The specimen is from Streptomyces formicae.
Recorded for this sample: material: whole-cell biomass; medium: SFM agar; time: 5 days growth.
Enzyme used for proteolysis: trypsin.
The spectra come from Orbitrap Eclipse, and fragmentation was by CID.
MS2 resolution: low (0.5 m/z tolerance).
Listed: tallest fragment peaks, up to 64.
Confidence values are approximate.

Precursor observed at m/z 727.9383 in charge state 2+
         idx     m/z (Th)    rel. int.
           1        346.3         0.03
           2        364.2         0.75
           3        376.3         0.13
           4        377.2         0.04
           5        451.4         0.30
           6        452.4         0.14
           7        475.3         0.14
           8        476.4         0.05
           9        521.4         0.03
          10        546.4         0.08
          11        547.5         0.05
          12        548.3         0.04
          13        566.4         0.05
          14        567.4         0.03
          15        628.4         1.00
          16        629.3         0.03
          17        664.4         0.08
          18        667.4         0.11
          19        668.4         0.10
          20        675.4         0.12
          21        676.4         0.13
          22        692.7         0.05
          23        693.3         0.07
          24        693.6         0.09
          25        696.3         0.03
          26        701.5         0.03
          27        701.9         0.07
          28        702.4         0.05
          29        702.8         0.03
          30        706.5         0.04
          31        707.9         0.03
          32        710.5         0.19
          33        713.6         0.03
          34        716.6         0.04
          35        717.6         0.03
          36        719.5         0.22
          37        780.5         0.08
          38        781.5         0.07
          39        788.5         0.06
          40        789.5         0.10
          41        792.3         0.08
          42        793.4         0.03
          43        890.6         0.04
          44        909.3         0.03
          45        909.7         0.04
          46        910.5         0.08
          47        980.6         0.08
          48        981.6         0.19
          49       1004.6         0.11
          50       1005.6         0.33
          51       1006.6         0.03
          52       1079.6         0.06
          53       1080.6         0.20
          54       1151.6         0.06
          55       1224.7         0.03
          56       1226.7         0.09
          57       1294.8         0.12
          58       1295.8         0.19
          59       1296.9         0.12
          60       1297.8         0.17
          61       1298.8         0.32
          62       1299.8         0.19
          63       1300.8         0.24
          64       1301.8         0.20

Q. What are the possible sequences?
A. [TMTpro]-AVAELTDK[TMTpro] (99%)

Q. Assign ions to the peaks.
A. 451.4 (y1+), 566.4 (y2+), 667.4 (y3+), 780.5 (y4+), 980.6 (y6+), 1079.6 (y7+), 376.3 (b1+), 475.3 (b2+), 546.4 (b3+), 675.4 (b4+), 788.5 (b5+), 1004.6 (b7+), 377.2 (b1+ isotope), 476.4 (b2+ isotope)

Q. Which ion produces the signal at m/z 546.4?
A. m/z 546.4 is labelled b3+, which refers to the first 3 residues (AVA), charge 1+.

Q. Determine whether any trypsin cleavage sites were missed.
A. Missed sites: 0.